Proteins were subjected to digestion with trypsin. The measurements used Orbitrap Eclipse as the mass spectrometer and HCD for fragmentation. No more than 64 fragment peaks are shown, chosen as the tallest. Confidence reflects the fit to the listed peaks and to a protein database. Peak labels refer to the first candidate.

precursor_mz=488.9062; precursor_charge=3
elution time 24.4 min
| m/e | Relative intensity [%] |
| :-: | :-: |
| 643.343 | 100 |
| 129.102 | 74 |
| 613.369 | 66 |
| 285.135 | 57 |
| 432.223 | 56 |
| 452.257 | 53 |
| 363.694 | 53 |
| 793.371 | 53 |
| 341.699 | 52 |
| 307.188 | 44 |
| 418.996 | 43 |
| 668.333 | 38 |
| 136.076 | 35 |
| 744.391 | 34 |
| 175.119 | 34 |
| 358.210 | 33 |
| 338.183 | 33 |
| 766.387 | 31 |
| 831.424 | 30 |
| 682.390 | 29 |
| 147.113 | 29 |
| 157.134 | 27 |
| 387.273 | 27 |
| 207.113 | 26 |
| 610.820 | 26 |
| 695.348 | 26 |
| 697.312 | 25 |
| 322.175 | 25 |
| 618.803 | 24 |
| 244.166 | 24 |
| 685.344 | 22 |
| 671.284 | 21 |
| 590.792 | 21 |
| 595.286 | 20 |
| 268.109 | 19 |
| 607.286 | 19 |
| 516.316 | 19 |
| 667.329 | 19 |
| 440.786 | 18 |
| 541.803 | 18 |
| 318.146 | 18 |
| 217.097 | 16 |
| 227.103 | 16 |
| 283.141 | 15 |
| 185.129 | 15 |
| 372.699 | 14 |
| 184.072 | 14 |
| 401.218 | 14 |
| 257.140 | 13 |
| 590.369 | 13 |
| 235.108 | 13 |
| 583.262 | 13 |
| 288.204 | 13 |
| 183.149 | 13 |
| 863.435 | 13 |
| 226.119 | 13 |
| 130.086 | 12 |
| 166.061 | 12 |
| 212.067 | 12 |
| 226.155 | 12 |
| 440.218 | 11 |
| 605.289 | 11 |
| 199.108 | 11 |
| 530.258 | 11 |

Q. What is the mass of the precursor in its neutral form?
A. The expression (m/z − 1.00728) × 3 evaluates to 1463.697 Da.

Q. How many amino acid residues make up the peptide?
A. 12 residues long.

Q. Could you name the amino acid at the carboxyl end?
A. The residue is arginine (R).

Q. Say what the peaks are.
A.
175.119 → y_1 +R
288.204 → y_2 +L
387.273 → y_3 +V
516.316 → y_4 +E
613.369 → y_5 +P
307.188 → y_5^2+
590.792 → y_10^2+
285.135 → b_2 +FH
685.344 → b_6
682.390 → y_6-H3PO4
341.699 → y_6-H3PO4^2+
541.803 → y_10-H3PO4^2+
667.329 → b_6-H2O
257.140 → a_2
401.218 → int. TGNK

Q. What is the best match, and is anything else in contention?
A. FHTGNKS[Phospho]PEVLR
Confidence in the match: near certain, 98%
Next best: none

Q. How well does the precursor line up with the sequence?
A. Expected m/z 488.9047; deviation +3.1 ppm.

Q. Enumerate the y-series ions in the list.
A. y1, y2, y3, y4, y5 and y10.

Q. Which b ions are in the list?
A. b2 and b6.

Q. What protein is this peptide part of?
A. Chloride channel CLIC-like protein 1 (Clcc1, A0A9J7FA35), residues 465 to 476; the same sequence is also encoded elsewhere (other genes: 1).